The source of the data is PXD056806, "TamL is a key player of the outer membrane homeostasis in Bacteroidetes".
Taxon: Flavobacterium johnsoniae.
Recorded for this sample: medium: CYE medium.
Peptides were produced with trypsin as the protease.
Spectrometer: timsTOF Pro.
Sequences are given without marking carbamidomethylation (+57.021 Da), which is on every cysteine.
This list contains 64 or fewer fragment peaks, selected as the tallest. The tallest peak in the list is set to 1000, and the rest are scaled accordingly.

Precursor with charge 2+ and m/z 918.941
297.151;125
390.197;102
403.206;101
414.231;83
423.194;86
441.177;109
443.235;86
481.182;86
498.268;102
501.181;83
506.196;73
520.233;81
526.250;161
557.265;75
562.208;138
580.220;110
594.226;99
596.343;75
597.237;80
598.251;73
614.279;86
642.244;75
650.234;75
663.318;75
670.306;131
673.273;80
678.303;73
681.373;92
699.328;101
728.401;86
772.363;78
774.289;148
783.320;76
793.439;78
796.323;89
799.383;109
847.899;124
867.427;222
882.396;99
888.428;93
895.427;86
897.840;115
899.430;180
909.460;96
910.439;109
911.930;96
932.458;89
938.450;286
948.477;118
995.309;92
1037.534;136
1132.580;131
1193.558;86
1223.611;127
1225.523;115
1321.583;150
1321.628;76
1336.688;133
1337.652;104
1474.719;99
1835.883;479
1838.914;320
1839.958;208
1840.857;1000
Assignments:
- 938.450: y9
- 867.427: y8
- 899.430: b8
- 526.250: y4
- 1037.534: y10
- 1223.611: y11
- 910.439: prec-NH3++
- 882.396: b8-NH3
- 1474.719: b14
- 614.279: b6
Candidates, best first:
  NGEIAEWVAGGNLYTDK, 90%
Formula: C81H121N21O28; Calculated mass: 1835.8690 Da; Matched intensity: 18%; Bond coverage: 6 of 16; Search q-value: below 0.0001